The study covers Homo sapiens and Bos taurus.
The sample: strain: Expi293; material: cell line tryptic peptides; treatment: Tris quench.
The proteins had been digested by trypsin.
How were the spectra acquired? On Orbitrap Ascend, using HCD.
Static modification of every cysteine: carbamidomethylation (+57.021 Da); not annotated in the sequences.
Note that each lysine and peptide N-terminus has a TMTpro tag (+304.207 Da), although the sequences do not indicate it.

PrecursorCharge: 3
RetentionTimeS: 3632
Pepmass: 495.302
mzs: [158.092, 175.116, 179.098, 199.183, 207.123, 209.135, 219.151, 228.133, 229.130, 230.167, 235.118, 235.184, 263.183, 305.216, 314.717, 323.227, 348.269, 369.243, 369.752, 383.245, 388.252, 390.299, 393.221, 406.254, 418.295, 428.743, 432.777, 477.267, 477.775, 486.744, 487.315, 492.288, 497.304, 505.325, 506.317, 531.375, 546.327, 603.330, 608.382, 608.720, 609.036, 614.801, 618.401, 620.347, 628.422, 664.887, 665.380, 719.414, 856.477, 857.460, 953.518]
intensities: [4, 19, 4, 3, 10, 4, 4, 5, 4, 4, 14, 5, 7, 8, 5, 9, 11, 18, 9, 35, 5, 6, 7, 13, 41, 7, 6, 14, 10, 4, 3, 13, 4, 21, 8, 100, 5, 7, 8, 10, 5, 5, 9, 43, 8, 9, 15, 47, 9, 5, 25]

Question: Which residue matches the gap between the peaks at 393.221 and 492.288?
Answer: The gap is 99.067, which matches valine (V), residue mass 99.068.

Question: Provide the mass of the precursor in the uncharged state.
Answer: Result 1482.884 Da; calc: (m/z − 1.00728) × 3.

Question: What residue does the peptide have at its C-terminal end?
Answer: Arginine, R.

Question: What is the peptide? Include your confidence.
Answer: LIPHVQVFAR
Certainty: almost certain, 99%

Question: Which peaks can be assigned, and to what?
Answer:
531.375 → b2
719.414 → y6
620.347 → y5
418.295 → b1
383.245 → b4(2+)
953.518 → y8
175.116 → y1
477.267 → y8(2+)
235.118 → internal PH
492.288 → y4
207.123 → internal PH-CO
856.477 → y7
628.422 → b3
393.221 → y3
603.330 → y5-NH3
428.743 → y7(2+)
390.299 → a1
432.777 → b5(2+)
228.133 → internal VQ
158.092 → y1-NH3
229.130 → y2-NH3